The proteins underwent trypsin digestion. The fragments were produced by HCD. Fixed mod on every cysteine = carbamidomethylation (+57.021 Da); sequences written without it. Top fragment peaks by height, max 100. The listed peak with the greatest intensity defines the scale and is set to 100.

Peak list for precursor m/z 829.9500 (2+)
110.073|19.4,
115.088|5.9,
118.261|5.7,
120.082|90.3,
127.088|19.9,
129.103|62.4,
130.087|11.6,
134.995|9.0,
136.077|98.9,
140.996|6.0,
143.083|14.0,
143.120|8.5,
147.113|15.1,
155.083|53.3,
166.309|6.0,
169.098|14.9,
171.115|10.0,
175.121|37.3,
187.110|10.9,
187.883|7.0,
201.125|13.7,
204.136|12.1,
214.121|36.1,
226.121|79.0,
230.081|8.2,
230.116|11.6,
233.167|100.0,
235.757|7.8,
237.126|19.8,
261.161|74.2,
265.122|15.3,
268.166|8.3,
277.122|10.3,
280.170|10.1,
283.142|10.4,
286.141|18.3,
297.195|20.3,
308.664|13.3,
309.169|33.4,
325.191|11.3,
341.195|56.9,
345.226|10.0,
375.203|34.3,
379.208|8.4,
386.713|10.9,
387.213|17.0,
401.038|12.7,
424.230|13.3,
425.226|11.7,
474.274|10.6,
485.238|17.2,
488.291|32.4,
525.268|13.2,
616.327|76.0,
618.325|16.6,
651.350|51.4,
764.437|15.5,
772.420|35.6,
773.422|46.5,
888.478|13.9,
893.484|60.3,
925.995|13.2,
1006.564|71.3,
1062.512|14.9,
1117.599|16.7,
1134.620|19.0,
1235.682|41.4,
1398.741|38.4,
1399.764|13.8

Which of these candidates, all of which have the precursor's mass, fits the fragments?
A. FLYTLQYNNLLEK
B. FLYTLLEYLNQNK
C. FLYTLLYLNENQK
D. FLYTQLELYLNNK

D (FLYTQLELYLNNK). Matches (b and y ions) = 9 for A, 8 for B, 8 for C and 14 for D.

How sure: firm, 99%
Marked peaks: F immonium 120.082, y1-H2O 129.103, y1-NH3 130.087, Y immonium 136.077, y1 147.113, TQ internal 230.116, a2 233.167, YT-CO internal 237.126, b2 261.161, YT internal 265.122, y3 375.203, b3 424.230, y4 488.291, b4 525.268, y10^2 618.325, y5 651.350, y6 764.437, y7 893.484, y8 1006.564, y9-NH3 1117.599, y9 1134.620, y10 1235.682, b11 1398.741